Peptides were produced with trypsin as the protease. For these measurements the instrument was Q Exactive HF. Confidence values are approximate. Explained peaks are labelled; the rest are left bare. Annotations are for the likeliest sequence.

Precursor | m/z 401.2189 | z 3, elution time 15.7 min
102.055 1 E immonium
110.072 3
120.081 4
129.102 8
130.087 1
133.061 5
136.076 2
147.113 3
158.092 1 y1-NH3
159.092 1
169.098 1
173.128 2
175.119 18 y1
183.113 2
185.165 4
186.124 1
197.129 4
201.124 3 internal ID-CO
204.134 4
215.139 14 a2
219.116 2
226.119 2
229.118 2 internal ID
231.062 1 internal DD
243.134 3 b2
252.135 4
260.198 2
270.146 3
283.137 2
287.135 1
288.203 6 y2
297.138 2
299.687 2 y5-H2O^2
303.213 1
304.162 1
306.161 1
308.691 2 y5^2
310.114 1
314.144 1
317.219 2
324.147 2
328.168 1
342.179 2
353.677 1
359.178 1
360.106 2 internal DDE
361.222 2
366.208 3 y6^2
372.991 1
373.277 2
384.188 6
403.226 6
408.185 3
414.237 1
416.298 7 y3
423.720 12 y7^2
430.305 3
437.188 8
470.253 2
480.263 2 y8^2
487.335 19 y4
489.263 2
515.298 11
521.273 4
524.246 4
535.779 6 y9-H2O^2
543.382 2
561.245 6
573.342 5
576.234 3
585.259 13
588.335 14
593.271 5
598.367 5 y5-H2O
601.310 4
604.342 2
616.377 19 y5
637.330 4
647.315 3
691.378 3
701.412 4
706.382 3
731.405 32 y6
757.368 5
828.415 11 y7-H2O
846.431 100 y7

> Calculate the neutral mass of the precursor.
It is 1200.635 Da, since (m/z − 1.00728) × 3 gives that value.

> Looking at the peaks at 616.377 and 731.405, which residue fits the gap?
That is a gap of 115.028, so it matches aspartate (D) (residue mass 115.027).

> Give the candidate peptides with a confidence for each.
LEIDDEAKLR
ID confidence: very strong

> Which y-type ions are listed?
y1, y2, y3, y4, y5, y6, y7 and y8.

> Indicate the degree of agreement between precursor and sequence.
Error -0.1 ppm vs. calculated m/z 401.2189.

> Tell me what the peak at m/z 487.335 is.
You are looking at y4 at m/z 487.335, which corresponds to the last 4 residues (AKLR), charge 1+.

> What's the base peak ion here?
m/z 846.431 is due to y7, that is, the last 7 residues (DDEAKLR), charge 1+.